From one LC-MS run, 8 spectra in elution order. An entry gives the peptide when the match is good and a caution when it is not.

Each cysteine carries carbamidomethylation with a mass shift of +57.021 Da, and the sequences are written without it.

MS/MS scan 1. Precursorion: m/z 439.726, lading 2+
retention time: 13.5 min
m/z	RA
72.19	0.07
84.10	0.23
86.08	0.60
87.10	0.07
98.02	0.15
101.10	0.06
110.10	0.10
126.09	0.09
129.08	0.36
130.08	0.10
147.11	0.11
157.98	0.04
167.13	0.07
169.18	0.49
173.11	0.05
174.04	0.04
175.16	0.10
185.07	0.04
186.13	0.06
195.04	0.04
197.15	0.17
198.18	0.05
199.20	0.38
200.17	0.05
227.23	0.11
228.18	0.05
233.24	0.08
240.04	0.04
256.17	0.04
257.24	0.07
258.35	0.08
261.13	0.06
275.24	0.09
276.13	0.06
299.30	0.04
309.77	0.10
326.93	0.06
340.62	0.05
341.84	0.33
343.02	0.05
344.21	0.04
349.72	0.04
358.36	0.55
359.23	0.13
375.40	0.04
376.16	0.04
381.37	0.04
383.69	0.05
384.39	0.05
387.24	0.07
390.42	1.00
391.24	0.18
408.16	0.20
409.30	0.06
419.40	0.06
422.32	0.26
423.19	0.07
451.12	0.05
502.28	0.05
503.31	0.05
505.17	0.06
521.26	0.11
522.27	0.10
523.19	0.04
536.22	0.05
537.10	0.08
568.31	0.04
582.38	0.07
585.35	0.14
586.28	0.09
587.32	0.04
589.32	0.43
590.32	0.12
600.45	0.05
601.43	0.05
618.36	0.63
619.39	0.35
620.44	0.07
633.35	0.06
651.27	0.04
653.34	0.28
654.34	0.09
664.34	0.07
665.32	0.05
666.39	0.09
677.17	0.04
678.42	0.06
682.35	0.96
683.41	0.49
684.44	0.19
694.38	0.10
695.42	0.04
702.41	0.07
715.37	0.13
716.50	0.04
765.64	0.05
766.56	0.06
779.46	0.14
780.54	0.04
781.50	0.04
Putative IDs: unidentified
Observed mass: 877.437 Da

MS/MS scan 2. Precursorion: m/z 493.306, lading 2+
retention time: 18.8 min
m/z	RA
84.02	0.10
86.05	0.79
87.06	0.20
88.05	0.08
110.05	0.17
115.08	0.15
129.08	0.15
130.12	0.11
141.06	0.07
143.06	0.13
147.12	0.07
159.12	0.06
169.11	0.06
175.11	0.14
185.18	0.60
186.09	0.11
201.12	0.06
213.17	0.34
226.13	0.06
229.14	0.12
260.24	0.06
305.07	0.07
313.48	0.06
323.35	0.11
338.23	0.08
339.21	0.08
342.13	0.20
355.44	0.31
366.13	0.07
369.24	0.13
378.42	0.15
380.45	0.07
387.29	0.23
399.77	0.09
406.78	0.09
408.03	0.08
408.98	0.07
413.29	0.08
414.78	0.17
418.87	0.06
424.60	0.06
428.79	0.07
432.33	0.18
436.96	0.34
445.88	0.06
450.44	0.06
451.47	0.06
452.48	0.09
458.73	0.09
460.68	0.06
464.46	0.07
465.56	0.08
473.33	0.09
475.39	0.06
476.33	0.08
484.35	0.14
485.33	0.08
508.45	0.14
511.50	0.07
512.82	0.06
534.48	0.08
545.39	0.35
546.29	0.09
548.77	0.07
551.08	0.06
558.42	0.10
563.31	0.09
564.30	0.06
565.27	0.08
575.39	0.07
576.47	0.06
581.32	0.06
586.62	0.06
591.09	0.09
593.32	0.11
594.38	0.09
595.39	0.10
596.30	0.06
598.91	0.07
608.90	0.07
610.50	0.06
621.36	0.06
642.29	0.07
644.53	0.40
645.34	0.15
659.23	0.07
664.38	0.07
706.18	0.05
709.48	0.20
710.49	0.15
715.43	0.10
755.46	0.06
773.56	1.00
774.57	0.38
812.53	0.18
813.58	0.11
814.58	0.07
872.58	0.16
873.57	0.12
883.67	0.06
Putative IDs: no confident match
Observed mass: 984.597 Da

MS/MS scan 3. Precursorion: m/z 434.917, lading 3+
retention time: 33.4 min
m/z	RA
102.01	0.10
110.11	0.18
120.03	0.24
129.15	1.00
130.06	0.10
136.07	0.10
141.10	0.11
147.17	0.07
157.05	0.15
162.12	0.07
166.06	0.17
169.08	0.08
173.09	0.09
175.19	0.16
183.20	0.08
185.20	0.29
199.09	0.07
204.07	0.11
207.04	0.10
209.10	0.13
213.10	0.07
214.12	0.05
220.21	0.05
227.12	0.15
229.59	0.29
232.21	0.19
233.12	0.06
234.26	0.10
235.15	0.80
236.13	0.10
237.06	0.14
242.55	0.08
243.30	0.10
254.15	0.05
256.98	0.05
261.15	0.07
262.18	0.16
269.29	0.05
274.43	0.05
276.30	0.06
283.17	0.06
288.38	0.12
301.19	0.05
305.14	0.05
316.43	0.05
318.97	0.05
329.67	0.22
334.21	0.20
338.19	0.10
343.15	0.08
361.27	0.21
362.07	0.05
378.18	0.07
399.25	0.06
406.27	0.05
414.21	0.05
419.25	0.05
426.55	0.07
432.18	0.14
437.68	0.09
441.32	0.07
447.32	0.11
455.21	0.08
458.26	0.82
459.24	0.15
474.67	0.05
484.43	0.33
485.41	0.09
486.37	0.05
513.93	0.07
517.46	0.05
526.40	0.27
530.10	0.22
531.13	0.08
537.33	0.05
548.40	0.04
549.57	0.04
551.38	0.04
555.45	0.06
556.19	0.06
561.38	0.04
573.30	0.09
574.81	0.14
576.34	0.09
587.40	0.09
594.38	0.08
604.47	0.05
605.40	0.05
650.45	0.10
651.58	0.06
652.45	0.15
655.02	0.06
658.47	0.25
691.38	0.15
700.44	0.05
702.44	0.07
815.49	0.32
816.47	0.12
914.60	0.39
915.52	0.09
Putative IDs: no peptide assigned
Observed mass: 1301.729 Da

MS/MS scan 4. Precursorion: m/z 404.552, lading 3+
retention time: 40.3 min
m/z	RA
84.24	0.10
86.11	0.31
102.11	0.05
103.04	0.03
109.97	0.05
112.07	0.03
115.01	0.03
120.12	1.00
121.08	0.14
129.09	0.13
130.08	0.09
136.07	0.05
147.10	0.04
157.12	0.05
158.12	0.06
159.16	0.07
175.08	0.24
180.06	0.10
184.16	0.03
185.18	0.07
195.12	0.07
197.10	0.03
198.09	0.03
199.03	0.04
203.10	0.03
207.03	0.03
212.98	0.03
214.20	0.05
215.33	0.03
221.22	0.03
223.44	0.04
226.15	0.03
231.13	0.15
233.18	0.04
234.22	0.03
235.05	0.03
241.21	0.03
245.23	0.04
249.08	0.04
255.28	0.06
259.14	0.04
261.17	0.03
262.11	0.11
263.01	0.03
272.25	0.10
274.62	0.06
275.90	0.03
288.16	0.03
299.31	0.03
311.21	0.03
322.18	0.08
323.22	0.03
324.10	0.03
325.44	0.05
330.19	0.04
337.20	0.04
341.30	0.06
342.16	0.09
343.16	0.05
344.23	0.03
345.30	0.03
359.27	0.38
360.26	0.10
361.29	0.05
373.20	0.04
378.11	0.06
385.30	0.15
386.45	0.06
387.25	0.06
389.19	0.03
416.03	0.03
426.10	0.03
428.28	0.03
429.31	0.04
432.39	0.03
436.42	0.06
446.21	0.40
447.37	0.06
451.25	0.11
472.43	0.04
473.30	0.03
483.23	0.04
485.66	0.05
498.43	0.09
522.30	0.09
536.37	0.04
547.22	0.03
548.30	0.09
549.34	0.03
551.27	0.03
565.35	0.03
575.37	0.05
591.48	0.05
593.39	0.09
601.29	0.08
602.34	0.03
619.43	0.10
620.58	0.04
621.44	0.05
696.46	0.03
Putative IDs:
1) KLTEFFSPSR, probability 98%
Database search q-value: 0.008; Observed mass: 1210.634 Da; Residues the ladder does not order: K1-F5
Peak assignments: 175.08 (y1 +R), 262.11 (y2 +S), 359.27 (y3 +P), 180.06 (y3²⁺), 446.21 (y4 +S), 593.39 (y5 +F), 619.43 (b5), 342.16 (y3-NH3), 601.29 (b5-H2O), 86.11 (imm L/I), 120.12 (imm F), 360.26 (y3 M+1), 447.37 (y4 M+1), 602.34 (b5-H2O M+1), 620.58 (b5 M+1)

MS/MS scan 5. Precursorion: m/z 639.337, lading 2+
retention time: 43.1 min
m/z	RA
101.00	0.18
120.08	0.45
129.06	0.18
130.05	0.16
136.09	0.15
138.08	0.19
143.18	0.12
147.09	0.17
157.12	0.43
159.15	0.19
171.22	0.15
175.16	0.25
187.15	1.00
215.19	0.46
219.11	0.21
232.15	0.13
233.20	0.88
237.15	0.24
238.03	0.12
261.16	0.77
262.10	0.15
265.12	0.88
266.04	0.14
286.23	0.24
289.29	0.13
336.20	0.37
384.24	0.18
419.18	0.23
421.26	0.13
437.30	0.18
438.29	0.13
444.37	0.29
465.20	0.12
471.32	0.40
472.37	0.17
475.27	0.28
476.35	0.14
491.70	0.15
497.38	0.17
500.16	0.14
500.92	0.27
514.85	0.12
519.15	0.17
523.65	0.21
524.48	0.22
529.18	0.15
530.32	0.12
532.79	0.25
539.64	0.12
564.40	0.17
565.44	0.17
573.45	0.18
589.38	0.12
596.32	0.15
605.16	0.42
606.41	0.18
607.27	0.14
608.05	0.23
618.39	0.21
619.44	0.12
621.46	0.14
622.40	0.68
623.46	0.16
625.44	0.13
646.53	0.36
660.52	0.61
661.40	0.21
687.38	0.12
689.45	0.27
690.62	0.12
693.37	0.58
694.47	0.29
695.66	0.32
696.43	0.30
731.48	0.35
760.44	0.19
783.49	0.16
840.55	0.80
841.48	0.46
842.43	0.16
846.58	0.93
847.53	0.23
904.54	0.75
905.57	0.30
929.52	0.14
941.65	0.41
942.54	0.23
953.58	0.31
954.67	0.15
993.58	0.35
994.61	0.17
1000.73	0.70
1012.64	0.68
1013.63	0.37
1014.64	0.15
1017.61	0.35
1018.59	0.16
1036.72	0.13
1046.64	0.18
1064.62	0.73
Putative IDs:
1) LFLGSAAM[+15.9949]PQAR, probability 95%
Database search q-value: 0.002; Observed mass: 1276.659 Da; Residues the ladder does not order: L1-F2, P9-A11
Peak assignments: 175.16 (y1 +R), 471.32 (y4 +PQA), 618.39 (y5 +M[+15.9949]), 689.45 (y6 +A), 760.44 (y7 +A), 847.53 (y8 +S), 904.54 (y9 +G), 1017.61 (y10 +L), 261.16 (b2 +LF), 589.38 (b6), 660.52 (b7 +A), 157.12 (y1-H2O), 233.20 (a2), 120.08 (imm F), 472.37 (y4 M+1), 661.40 (b7 M+1), 690.62 (y6 M+1), 905.57 (y9 M+1), 1018.59 (y10 M+1)

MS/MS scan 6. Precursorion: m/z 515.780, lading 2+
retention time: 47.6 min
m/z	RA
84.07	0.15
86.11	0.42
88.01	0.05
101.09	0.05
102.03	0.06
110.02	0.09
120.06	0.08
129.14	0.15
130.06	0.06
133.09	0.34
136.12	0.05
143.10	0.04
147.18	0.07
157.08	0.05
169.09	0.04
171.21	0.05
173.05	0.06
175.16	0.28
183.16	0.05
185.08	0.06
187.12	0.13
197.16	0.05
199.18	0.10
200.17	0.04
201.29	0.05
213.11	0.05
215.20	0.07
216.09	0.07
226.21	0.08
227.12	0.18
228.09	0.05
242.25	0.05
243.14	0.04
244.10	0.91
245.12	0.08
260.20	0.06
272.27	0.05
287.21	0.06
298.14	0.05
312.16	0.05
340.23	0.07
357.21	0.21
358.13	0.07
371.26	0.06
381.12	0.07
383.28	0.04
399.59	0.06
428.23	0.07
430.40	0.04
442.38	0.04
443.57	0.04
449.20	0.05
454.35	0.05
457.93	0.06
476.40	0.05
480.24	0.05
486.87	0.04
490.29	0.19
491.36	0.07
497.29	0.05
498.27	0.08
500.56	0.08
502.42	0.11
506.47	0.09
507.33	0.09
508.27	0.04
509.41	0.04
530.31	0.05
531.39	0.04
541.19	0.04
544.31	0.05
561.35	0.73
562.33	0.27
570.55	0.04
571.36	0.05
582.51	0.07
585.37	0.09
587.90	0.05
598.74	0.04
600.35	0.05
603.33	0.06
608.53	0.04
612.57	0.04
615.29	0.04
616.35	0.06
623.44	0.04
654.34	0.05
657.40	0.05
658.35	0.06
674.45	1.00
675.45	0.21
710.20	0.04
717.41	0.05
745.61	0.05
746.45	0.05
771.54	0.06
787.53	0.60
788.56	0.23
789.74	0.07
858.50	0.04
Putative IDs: none found
Observed mass: 1029.545 Da

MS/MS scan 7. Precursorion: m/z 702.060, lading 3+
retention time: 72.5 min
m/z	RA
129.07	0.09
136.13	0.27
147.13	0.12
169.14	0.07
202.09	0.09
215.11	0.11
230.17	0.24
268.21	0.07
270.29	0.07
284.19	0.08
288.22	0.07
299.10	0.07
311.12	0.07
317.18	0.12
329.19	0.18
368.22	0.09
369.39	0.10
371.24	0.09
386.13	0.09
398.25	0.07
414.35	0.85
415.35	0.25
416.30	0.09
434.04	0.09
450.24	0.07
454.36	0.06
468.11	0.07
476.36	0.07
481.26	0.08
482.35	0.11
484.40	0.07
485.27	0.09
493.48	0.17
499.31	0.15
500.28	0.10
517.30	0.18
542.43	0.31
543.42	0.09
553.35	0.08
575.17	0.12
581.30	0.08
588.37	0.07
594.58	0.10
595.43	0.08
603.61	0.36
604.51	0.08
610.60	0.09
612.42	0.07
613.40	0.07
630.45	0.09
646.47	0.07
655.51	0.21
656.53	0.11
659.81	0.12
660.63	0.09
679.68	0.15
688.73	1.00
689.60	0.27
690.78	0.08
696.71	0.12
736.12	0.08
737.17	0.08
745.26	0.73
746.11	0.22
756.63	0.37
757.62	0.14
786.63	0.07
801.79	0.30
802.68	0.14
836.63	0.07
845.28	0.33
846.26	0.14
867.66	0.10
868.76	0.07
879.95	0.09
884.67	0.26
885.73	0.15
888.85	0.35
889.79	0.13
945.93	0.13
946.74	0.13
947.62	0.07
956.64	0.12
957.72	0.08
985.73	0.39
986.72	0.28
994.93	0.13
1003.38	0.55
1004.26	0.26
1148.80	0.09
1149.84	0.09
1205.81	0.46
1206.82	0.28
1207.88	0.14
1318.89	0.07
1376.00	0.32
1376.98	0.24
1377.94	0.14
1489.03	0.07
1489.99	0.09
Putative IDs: unknown
Observed mass: 2103.158 Da

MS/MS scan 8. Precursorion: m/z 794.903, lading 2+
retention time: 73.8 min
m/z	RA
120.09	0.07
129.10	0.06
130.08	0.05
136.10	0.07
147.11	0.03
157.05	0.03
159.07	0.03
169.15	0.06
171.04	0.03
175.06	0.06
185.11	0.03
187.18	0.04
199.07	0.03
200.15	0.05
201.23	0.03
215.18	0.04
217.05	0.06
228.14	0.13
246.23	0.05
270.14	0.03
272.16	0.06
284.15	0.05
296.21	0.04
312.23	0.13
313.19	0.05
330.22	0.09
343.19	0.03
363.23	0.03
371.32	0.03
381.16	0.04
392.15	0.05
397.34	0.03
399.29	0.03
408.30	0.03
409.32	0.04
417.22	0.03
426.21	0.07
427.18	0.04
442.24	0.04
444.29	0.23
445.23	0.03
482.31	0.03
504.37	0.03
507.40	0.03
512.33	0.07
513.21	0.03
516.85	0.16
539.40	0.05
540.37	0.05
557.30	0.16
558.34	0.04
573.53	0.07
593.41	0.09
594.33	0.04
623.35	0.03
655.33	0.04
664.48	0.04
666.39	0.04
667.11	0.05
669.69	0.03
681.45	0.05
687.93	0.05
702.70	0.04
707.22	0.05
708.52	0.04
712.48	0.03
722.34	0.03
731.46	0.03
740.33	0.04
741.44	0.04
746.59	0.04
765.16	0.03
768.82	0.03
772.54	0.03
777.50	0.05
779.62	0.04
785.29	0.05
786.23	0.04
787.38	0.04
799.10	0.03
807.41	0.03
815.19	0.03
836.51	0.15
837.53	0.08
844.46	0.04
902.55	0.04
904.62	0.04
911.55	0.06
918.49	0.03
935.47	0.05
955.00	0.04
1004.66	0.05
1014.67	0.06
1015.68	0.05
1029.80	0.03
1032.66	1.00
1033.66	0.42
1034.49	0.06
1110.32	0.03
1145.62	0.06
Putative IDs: no confident match
Observed mass: 1587.791 Da

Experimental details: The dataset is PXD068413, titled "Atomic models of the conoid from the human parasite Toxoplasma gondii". The sample originates from Toxoplasma gondii. Cryo-EM structures of the Toxoplasma gondii conoid complexes were determined and conoid proteins identified. Proteomics of isolated conoid preparations (gel-separated, pooled sections) supported protein identification; a single run is deposited. The peptides result from digestion with trypsin. What were the spectra measured on? Orbitrap Eclipse. Expect fragment mass errors of up to 0.5 m/z.